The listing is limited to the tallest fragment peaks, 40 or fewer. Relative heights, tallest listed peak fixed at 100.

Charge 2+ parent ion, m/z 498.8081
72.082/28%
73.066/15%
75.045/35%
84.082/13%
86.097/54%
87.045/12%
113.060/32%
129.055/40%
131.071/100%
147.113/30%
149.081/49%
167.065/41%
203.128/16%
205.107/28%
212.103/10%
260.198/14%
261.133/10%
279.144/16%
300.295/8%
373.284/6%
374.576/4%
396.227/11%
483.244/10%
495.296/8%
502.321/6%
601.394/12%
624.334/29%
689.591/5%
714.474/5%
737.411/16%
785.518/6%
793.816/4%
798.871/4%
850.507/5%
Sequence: GPILNELIK
Confidence: 90%
Formula: C46H81N11O13
Share of listed intensity explained: 27%
Backbone bonds with an ion: 4 of 8
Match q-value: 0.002
From protein: Fe-S cluster assembly protein, putative (PF3D7_1128500, Q8II78)
Protein's organism: Plasmodium falciparum
Precursor neutral mass: 995.602 Da
Stretches of unproven order: G1-N5
Peaks accounted for: 84.082: Imm-K-NH3; 86.097: Imm-L/I; 147.113: y1; 260.198: y2; 373.284: y3; 495.296: b5; 502.321: y4; 624.334: b6; 737.411: b7; 850.507: b8

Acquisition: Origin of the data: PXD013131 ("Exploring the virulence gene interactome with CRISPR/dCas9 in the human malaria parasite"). In terms of species, the sample is from Plasmodium falciparum 3D7. Sample conditions: strain: 3D7. Digestion was done with trypsin. Instrument: Q Exactive HF-X, HCD.